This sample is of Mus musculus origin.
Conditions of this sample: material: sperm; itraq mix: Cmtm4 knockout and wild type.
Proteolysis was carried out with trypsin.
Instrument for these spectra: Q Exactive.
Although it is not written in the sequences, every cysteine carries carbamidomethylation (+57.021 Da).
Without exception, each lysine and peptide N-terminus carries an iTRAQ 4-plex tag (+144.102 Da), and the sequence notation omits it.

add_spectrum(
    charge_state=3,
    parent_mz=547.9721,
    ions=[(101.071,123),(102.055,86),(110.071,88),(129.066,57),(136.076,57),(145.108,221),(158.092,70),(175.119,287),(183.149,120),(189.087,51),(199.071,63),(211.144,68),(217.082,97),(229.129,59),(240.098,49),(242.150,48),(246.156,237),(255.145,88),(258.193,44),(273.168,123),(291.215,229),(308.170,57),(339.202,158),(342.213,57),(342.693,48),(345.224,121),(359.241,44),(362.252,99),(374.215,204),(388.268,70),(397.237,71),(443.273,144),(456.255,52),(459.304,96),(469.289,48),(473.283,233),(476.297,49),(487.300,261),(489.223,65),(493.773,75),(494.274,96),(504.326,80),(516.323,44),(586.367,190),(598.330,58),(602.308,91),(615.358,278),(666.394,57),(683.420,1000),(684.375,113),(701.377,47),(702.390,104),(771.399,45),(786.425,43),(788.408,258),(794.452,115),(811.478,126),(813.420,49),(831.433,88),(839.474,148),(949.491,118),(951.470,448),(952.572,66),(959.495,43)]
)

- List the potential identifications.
  QTLQSEQPLQVAR - 99%

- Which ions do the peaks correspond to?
  175.119 [y1] | 246.156 [y2] | 345.224 [y3] | 473.283 [y4] | 586.367 [y5] | 683.420 [y6] | 342.213 [y6²⁺] | 811.478 [y7] | 273.168 [b1] | 374.215 [b2] | 487.300 [b3] | 615.358 [b4] | 702.390 [b5] | 831.433 [b6] | 959.495 [b7] | 158.092 [y1-NH3] | 229.129 [y2-NH3] | 456.255 [y4-NH3] | 666.394 [y6-NH3] | 794.452 [y7-NH3] | 469.289 [b3-H2O] | 598.330 [b4-NH3] | 684.375 [b5-H2O] | 813.420 [b6-H2O] | 459.304 [a3] | 183.149 [internal PL-CO] | 189.087 [internal SE-CO] | 199.071 [internal SE-H2O] | 211.144 [internal PL] | 217.082 [internal SE] | 242.150 [internal LQ] | 339.202 [internal QPL] | 101.071 [immonium Q] | 102.055 [immonium E] | 145.108 [tag ion]

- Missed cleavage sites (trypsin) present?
  No site was missed.

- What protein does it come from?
  26S proteasome regulatory subunit 7 (Psmc2, P46471), residues 85 to 97.

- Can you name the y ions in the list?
  y1, y2, y3, y4, y5, y6 and y7.